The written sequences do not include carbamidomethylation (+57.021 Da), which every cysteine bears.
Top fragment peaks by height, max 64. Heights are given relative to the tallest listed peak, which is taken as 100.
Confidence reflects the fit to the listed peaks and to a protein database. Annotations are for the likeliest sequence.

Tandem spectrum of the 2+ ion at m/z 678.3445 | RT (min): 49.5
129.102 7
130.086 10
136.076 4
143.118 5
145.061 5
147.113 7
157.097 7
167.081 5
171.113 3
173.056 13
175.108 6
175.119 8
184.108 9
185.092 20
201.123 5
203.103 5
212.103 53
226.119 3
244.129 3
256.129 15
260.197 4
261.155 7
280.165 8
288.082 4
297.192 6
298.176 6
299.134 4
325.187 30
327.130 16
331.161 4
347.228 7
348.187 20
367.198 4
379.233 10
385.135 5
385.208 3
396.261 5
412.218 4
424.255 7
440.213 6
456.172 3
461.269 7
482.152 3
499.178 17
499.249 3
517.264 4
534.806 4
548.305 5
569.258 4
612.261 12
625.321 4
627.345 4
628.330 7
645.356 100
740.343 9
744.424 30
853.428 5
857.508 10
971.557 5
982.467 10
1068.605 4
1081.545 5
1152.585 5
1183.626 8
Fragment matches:
y1 147.113
y2 261.155
y3 348.187
y4 461.269
y5 548.305
y6 645.356
y7 744.424
y8 857.508
y9 971.557
y10 1068.605
y10++ 534.806
y11 1183.626
b1 173.056
b2 288.082
b3 385.135
b4 499.178
b5 612.261
y1-H2O 129.102
y1-NH3 130.086
y2-NH3 244.129
y3-NH3 331.161
y6-H2O 627.345
y6-NH3 628.330
b4-NH3 482.152
a1 145.061
internal-PS-CO 157.097
internal-PS-H2O 167.081
internal-PN-CO 184.108
internal-PS 185.092
internal-SI 201.123
internal-PN 212.103
internal-PSI-H2O 280.165
internal-PSI 298.176
internal-PNL 325.187
internal-DPN 327.130
internal-PSIS 385.208
internal-PNLV 424.255
internal-DPNL 440.213
internal-PSISN 499.249
Top hit: [+43.0058]-EDPNLVPSISNK [99%]
Molecular formula: C57H94N16O22
Error: +1.2 ppm
Matched intensity: 77%
Backbone bonds with an ion: 11 of 11
From protein: Cytochrome c oxidase subunit 5B, mitochondrial (COX5B, P10606)
Residues: 75-86
Measured neutral mass: 1354.674 Da
Order not shown by the fragments: none

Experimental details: The specimen is from Homo sapiens. Recorded for this sample: clinical group: histologically normal; time: adult; material: CD4+ T cells; extract: basic reversed-phase peptide fractionation; method: basic reversed-phase fractionation, LTQ Orbitrap Elite; fraction: 18. Proteolysis was carried out with trypsin. The spectra were recorded with HCD fragmentation.